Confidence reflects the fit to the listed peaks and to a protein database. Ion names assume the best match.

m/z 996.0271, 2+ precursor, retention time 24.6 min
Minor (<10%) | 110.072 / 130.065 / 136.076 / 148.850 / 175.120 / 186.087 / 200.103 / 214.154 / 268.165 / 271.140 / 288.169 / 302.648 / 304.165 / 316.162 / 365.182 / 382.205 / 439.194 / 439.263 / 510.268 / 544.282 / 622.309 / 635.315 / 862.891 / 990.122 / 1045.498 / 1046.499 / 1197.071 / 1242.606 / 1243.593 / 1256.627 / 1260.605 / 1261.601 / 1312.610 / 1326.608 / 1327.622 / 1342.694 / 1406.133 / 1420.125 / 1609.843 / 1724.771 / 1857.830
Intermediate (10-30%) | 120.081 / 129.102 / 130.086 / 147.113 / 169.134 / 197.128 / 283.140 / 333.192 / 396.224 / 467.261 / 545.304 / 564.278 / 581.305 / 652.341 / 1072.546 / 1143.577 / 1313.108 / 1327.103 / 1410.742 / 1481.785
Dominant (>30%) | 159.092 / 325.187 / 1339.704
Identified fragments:
y1 +R 175.12
y2 +E 304.17
y5 +AAV 545.30
y10 1072.55
y11 +A 1143.58
y13 +PV 1339.70
y14 +A 1410.74
y15 +A 1481.79
y16 +Q 1609.84
b2 +NA 186.09
b3 +P 283.14
b4 +V 382.21
b5 +Q 510.27
b6 +A 581.31
b7 +A 652.34
b4-NH3 365.18
b6-NH3 564.28
b7-NH3 635.32
internal PV-CO 169.13
internal PV 197.13
internal QA 200.10
internal APV 268.17
internal QAA 271.14
internal PVQ 325.19
internal APVQ 396.22
internal PVQAA 467.26
Sequence: NAPVQAAPVAPALMDAAVER - 0.99
Mods: none
Chemical formula: C86H143N25O27S
Calculated monoisotopic mass: 1990.0306 Da
Error: +4.5 ppm
Protein: Carbonic anhydrase (LOC100834303, A0A0Q3ISW1)
Neutral mass: 1990.040 Da
Order not fixed by the main ion series: N1-A2, P8-V9, P11-D15, A16-V18

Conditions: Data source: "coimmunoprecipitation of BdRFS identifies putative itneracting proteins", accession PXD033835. The sample derives from Brachypodium distachyon. The sample: material: leaf; health: healthy; extract: co-immunoprecipitation eluate, in-gel trypsin digest. Digestion enzyme: trypsin. How were the spectra acquired? On Q Exactive HF, using HCD.